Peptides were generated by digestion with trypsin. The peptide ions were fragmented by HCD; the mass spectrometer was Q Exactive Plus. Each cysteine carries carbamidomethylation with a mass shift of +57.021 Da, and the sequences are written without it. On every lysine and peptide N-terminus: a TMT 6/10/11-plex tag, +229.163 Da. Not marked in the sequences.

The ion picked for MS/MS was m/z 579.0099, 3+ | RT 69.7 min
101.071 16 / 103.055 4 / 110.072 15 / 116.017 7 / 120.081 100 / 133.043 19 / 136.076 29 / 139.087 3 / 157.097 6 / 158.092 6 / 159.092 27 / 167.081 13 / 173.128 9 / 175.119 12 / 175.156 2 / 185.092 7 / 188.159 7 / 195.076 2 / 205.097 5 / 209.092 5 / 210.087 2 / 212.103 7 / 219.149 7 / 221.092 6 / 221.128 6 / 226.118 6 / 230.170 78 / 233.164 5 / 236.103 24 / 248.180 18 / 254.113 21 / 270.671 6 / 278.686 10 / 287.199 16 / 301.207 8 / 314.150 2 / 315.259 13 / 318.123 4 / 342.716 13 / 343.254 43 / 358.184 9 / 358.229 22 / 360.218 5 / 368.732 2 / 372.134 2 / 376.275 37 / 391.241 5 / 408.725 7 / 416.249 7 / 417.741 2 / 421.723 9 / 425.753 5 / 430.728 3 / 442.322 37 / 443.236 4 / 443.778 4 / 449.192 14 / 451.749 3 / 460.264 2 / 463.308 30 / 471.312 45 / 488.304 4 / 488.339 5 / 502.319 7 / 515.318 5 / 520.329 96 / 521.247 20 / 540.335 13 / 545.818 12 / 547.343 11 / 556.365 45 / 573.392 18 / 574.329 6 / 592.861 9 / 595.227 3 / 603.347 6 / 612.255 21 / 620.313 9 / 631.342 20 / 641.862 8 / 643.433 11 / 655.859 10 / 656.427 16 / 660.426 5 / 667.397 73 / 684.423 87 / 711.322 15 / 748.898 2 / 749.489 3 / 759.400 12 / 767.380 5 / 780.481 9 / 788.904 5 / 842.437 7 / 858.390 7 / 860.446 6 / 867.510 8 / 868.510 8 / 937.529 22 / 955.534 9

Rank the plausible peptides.
IVNQPSSLFGSK
Est. probability: 99%

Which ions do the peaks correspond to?
376.275 → y1
463.308 → y2
520.329 → y3
667.397 → y4
780.481 → y5
867.510 → y6
343.254 → b1
442.322 → b2
556.365 → b3
684.423 → b4
868.510 → b6
955.534 → b7
502.319 → y3-H2O
937.529 → b7-H2O
315.259 → a1
656.427 → a4
157.097 → int(PS-CO)
167.081 → int(PS-H2O)
185.092 → int(PS)
205.097 → int(FG)
226.118 → int(QP)
101.071 → imm(Q)
120.081 → imm(F)
230.170 → intact tag

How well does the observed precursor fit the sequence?
Calc. m/z 579.0100, error -0.2 ppm.

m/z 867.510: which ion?
At m/z 867.510: y6, corresponding to the last 6 residues (SLFGSK), charge 1+.

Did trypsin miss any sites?
None.

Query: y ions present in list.
y1, y2, y3, y4, y5 and y6.